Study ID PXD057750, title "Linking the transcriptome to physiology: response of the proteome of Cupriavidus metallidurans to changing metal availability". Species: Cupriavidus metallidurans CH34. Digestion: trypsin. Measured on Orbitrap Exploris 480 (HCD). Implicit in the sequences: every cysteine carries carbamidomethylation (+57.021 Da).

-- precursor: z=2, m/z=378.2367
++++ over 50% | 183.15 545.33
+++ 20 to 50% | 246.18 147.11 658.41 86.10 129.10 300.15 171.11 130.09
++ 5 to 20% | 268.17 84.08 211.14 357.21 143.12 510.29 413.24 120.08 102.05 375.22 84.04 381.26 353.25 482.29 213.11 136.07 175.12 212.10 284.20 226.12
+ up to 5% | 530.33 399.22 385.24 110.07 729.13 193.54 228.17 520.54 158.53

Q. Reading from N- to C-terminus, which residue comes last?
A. K = lysine.

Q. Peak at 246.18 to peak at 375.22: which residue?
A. With a residue mass of 129.04, glutamate (E) matches the gap of 129.04.

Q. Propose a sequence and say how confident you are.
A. PLGIEVK (0.99)

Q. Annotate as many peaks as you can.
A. imm E-H2O at 84.04, imm K-NH3 at 84.08, imm L/I at 86.10, imm E at 102.05, y1-H2O+ at 129.10, y1-NH3+ at 130.09, internal-LG-CO at 143.12, y1+ at 147.11, internal-LG at 171.11, a2+ at 183.15, b2+ at 211.14, y2-H2O+ at 228.17, y2+ at 246.18, b3+ at 268.17, internal-LGI at 284.20, internal-GIE at 300.15, a4+ at 353.25, y3-H2O+ at 357.21, y3+ at 375.22, b4+ at 381.26, internal-GIEV at 399.22, internal-LGIE at 413.24, a5+ at 482.29, b5+ at 510.29, y5+ at 545.33, y6+ at 658.41